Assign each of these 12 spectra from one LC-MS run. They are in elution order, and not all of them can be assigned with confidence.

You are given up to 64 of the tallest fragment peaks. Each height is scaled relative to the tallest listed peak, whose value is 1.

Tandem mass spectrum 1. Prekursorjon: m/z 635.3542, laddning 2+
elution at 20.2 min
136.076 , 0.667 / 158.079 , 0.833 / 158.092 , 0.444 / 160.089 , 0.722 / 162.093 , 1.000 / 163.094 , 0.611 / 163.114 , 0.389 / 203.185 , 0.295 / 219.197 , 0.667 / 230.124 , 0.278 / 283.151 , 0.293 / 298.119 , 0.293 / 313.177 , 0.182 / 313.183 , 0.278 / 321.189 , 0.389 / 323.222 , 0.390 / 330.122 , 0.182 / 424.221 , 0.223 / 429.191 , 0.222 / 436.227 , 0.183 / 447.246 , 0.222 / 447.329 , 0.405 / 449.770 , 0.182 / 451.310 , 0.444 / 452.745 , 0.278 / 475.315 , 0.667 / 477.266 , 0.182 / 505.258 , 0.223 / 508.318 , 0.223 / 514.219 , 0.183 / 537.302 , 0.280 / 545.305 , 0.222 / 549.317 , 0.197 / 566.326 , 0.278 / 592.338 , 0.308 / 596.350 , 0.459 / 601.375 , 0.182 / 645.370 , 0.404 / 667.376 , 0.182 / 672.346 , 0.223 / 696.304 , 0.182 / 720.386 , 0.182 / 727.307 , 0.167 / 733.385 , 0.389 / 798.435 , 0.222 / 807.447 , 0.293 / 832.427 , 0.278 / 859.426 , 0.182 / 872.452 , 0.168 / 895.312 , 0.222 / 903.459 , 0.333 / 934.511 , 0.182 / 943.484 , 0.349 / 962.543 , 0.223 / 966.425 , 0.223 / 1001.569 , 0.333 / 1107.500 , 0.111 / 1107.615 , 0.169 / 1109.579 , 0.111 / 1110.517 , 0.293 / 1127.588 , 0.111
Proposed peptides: no confident match

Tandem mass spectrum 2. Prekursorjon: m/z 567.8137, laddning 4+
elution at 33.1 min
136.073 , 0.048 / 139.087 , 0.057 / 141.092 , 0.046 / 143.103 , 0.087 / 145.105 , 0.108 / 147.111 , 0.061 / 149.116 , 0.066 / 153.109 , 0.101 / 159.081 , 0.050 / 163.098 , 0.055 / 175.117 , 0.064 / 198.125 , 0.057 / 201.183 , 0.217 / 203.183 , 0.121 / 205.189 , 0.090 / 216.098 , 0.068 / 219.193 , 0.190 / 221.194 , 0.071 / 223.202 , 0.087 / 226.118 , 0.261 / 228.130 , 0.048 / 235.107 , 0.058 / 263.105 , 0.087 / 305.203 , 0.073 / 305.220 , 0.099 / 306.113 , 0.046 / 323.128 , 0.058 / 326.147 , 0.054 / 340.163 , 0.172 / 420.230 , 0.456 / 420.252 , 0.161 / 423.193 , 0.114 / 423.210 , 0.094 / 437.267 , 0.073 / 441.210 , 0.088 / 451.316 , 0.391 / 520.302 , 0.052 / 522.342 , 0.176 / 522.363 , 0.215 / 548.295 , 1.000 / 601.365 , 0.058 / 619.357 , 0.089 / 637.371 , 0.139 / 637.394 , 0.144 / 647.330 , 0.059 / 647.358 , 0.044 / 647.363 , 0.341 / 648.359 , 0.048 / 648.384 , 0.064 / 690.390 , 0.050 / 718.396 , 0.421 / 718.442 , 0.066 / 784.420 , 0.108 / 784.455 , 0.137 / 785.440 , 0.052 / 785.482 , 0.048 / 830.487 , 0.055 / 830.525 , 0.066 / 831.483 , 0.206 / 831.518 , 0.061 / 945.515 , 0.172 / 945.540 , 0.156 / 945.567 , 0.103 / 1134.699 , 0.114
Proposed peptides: unknown

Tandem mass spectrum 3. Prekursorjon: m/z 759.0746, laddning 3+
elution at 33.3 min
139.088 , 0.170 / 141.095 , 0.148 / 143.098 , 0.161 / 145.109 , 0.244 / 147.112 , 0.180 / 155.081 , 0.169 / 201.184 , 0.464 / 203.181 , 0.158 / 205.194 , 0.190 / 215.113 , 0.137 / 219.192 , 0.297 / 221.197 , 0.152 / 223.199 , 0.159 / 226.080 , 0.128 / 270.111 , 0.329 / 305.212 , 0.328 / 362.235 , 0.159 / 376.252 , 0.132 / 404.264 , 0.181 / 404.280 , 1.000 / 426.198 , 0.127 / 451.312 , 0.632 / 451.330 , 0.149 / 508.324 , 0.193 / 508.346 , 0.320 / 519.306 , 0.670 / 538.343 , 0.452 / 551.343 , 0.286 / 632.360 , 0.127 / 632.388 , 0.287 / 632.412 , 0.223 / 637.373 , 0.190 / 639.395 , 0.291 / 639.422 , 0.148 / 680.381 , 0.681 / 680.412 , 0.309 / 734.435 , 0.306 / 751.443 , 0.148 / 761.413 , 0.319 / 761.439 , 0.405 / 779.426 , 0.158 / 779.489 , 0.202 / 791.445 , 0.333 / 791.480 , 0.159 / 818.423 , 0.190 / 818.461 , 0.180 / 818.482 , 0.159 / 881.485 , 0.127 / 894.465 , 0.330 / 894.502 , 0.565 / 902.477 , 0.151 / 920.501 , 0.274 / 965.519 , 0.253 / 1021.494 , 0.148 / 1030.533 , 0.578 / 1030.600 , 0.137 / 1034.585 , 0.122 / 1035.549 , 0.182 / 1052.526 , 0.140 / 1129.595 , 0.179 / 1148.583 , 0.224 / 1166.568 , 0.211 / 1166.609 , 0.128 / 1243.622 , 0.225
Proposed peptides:
  (itraq8)-VFEVDASNVENQTSK(itraq8) [0.95]
What each peak is:
m/z 404.280: b1
m/z 680.381: b3
m/z 451.312: y1
m/z 894.502: b5
m/z 538.343: y2
m/z 761.439: b4-18
m/z 305.212: whole tag
m/z 639.395: y3
m/z 551.343: b2
m/z 965.519: b6
m/z 1148.583: b8-18
m/z 1052.526: b7
m/z 1166.609: b8
m/z 881.485: y5

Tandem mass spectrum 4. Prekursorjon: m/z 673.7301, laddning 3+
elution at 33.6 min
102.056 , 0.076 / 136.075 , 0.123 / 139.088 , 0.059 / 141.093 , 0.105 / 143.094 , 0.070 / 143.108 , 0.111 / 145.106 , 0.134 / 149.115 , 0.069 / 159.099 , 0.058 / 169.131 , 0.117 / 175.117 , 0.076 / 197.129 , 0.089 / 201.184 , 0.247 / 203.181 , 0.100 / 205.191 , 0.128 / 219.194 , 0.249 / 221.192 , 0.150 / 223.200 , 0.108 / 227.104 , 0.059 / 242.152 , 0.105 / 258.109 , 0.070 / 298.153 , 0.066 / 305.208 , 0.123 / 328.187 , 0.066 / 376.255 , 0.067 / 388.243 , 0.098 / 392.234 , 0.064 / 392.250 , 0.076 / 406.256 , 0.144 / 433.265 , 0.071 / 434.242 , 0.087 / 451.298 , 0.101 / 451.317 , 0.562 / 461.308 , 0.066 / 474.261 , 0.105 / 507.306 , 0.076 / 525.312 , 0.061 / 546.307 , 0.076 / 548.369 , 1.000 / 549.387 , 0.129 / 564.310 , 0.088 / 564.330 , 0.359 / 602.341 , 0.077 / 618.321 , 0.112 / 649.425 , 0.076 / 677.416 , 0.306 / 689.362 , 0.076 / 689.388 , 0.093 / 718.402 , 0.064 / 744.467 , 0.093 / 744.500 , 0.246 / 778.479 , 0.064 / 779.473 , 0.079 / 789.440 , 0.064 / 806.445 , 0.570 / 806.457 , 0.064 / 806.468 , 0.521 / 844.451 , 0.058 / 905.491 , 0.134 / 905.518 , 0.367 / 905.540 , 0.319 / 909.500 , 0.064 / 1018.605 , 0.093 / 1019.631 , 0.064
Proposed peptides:
  (itraq8)-TTGIEVLQEPVPK(itraq8) [0.98]
What each peak is:
m/z 548.369: y2
m/z 451.317: y1
m/z 905.518: b6
m/z 564.330: b3
m/z 677.416: b4
m/z 744.500: y4
m/z 406.256: b1
m/z 1018.605: b7
m/z 102.056: imm(E)
m/z 507.306: b2
m/z 806.457: b5

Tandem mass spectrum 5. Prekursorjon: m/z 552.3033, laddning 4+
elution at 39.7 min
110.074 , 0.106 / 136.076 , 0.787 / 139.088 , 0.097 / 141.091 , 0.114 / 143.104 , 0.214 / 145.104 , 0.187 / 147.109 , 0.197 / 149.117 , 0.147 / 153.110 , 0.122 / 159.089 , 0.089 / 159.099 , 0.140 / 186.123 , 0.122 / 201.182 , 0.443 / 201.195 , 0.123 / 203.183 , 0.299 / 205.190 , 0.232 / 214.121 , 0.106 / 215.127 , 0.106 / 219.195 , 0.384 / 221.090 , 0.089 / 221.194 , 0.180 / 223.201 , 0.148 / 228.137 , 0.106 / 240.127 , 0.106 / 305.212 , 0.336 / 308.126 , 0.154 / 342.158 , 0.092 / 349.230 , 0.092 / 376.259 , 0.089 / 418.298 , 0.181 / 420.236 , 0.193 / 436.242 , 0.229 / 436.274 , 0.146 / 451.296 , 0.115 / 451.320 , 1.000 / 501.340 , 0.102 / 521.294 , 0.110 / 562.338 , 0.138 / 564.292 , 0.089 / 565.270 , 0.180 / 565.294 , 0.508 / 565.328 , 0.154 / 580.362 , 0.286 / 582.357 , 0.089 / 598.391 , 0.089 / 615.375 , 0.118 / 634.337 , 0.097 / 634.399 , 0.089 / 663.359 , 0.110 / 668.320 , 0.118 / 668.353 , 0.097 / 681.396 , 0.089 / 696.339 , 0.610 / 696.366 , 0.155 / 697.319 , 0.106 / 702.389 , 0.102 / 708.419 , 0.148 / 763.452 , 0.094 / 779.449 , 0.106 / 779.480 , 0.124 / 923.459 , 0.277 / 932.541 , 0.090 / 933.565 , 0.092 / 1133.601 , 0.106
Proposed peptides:
  (itraq8)-LTNLEGIYTSETEK(itraq8) [0.75]
What each peak is:
m/z 451.320: y1
m/z 136.076: imm(Y)
m/z 305.212: whole tag
m/z 580.362: y2
m/z 418.298: b1
m/z 615.375: b3-18
m/z 501.340: b2-18
m/z 932.541: b6

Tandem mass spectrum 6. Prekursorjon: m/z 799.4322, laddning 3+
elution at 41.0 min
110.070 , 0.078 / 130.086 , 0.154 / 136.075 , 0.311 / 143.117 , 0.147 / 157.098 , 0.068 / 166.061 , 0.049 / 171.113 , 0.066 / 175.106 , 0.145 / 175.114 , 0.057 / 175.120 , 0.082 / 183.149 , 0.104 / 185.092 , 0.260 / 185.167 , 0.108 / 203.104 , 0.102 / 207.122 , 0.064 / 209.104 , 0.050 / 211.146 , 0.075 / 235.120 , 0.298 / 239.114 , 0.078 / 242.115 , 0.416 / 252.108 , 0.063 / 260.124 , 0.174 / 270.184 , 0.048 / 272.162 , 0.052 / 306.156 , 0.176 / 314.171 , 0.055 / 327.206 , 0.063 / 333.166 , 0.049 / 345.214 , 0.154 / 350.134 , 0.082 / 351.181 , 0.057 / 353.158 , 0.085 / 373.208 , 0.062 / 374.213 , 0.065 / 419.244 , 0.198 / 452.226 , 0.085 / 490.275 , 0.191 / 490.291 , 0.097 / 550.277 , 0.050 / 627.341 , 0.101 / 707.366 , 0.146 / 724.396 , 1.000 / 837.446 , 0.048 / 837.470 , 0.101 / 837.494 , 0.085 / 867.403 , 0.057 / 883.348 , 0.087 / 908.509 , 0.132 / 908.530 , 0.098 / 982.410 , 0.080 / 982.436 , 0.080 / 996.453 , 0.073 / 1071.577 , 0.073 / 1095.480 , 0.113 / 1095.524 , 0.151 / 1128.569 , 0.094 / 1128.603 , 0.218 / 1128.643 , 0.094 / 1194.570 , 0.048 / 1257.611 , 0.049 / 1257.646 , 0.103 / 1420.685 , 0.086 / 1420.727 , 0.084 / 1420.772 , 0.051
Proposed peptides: unidentified

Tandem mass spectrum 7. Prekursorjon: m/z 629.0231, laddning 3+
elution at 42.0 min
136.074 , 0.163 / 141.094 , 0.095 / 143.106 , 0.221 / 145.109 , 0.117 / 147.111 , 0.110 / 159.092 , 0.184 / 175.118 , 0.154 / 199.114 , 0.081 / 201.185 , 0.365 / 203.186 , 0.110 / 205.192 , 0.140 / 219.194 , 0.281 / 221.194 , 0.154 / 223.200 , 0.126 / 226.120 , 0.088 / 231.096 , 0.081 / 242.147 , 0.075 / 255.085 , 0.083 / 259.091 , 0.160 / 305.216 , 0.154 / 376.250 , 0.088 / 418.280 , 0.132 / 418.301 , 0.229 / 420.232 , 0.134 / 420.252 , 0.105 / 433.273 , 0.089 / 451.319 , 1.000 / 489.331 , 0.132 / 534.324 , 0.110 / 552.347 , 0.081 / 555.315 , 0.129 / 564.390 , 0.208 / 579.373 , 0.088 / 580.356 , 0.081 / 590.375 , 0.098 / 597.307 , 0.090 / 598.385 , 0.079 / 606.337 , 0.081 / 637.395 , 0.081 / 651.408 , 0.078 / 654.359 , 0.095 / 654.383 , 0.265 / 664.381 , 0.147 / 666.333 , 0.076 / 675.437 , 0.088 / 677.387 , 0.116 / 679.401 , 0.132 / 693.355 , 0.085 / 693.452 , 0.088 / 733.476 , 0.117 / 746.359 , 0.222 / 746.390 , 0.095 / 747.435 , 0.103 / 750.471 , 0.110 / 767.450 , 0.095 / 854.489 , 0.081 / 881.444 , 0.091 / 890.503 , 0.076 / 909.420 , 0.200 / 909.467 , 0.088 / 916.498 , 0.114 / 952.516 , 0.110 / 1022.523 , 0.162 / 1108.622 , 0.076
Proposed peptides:
  (itraq8)-DYYYILGIEK(itraq8) [0.95]
What each peak is:
m/z 451.319: y1
m/z 746.359: b3
m/z 909.420: b4
m/z 136.074: imm(Y)
m/z 1022.523: b5
m/z 420.232: b1
m/z 555.315: a2
m/z 750.471: y4
m/z 675.437: y3-18
m/z 693.452: y3
m/z 580.356: y2

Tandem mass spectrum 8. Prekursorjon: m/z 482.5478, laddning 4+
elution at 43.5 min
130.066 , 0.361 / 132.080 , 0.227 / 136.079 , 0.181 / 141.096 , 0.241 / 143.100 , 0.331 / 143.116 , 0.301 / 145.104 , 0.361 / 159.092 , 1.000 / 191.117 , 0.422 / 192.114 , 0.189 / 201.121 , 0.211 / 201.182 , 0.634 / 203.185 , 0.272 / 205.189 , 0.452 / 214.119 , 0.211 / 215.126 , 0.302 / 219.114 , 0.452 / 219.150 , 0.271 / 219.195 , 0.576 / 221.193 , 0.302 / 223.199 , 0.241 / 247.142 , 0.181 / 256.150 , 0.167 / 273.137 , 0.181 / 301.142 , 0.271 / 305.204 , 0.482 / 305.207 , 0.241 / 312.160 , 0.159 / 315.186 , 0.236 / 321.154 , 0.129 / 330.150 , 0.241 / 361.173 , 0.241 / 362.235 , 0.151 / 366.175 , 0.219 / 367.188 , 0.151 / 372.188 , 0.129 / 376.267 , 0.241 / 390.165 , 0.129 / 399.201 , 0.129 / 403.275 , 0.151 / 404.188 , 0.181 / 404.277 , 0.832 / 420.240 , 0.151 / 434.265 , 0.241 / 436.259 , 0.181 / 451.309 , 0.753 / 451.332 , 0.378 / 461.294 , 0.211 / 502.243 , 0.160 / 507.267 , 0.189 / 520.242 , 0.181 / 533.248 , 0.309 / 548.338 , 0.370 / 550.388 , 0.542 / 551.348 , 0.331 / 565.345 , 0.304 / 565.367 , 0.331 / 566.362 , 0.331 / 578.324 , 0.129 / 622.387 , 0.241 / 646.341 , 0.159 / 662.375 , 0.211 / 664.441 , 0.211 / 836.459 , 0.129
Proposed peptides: unknown

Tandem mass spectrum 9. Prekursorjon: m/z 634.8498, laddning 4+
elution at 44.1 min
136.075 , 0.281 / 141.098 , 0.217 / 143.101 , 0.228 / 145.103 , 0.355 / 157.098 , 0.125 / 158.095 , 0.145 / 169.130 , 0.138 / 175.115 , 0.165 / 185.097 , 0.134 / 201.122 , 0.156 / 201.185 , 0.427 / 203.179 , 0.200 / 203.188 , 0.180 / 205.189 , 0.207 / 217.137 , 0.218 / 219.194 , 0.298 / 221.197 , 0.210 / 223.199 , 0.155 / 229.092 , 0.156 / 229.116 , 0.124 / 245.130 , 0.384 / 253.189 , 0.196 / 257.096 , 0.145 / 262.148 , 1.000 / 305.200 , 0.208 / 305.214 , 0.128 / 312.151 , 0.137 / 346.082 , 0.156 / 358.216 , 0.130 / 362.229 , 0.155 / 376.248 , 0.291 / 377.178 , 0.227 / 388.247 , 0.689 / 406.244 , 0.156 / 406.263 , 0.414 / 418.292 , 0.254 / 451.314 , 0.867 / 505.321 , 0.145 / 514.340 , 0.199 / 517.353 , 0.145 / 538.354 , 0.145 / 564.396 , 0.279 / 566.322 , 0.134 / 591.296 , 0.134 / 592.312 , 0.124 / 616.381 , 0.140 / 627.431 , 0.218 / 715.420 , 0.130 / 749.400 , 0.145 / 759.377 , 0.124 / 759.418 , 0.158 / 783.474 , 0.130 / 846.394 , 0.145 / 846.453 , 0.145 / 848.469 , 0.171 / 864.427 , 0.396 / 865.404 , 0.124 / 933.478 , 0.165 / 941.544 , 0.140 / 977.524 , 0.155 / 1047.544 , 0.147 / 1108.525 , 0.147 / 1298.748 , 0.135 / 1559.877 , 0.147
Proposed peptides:
  (itraq8)-LSDEPVEAK(itraq8)EDYTK(itraq8) [0.50]
What each peak is:
m/z 451.314: y1
m/z 136.075: imm(Y)
m/z 418.292: b1
m/z 1559.877: b9-18
m/z 505.321: b2
m/z 749.400: b4
m/z 846.453: b5
m/z 358.216: y3(2+)
m/z 715.420: y3

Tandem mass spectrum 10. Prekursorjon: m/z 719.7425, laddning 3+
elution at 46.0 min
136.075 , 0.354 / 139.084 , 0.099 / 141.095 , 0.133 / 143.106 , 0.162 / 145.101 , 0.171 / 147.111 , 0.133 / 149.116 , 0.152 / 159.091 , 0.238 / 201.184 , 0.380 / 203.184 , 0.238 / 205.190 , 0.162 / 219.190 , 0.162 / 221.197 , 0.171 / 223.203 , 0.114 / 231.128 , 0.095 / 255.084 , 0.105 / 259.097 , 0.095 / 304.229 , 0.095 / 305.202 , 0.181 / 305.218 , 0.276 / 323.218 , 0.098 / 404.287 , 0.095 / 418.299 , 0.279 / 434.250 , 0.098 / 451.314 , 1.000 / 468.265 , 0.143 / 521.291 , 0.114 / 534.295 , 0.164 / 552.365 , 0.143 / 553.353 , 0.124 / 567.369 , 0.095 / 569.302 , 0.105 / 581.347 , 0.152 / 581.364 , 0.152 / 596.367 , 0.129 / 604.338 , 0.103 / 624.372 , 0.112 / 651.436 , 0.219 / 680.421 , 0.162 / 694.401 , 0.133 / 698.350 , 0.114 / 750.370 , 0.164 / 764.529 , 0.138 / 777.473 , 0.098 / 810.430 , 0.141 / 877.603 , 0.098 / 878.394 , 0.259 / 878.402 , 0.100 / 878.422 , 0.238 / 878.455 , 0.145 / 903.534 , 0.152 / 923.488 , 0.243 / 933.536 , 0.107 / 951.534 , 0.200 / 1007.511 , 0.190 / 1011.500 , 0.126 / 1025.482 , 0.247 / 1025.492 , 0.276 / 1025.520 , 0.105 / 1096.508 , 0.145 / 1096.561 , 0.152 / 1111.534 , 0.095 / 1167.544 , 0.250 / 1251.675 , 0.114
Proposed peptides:
  (itraq8)-NDSEQFAALLLVTK(itraq8) [0.98]
What each peak is:
m/z 451.314: y1
m/z 1167.544: b8
m/z 1025.482: b6
m/z 878.422: b5
m/z 651.436: y3
m/z 750.370: b4
m/z 1096.508: b7
m/z 552.365: y2
m/z 764.529: y4
m/z 877.603: y5

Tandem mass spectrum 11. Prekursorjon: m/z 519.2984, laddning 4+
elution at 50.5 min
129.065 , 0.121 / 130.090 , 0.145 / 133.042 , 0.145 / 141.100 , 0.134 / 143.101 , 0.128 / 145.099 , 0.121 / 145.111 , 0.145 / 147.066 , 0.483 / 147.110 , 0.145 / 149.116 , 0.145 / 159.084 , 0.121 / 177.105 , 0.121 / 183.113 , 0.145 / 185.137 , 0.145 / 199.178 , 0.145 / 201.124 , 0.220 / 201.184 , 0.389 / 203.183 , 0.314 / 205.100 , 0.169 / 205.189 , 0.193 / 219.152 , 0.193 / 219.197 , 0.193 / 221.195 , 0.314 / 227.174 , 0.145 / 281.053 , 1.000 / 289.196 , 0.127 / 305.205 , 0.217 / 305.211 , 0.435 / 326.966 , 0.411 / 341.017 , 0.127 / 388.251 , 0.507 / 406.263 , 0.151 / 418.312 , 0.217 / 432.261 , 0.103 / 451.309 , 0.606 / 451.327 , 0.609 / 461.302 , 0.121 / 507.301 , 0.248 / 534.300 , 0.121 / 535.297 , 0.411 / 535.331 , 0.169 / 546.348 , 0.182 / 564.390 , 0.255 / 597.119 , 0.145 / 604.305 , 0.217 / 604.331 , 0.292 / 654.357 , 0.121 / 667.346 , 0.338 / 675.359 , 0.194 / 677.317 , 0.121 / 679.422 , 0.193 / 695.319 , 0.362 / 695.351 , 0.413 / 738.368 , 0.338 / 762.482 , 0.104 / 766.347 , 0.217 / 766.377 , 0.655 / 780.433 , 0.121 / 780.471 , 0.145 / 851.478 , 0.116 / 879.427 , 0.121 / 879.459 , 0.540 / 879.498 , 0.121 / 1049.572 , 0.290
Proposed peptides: no confident match

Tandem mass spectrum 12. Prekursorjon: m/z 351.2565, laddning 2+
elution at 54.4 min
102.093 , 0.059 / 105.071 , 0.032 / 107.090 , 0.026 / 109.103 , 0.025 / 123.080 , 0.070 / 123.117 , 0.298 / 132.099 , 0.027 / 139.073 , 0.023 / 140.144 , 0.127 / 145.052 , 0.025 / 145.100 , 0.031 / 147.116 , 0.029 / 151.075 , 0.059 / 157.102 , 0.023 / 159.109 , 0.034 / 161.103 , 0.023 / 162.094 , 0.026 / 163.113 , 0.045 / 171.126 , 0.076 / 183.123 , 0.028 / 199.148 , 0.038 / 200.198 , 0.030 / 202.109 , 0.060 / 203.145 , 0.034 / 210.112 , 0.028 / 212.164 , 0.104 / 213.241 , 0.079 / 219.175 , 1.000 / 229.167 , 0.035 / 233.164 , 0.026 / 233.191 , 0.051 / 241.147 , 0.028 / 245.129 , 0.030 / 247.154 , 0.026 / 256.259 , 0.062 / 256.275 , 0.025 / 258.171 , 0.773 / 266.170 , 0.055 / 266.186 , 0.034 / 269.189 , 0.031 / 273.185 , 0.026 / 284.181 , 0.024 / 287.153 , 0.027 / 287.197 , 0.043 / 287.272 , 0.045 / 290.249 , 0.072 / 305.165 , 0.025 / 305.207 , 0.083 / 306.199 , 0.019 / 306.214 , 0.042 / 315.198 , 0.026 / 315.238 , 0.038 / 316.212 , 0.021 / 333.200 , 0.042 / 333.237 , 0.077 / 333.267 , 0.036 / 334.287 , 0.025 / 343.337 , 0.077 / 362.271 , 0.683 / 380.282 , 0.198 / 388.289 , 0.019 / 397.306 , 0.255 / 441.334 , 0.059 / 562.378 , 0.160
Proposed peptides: not identified

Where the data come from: organism=Felis catus. Sample conditions: time: 7 days post-infection. Enzymatic digestion was performed using trypsin. Acquisition instrument: TripleTOF 5600.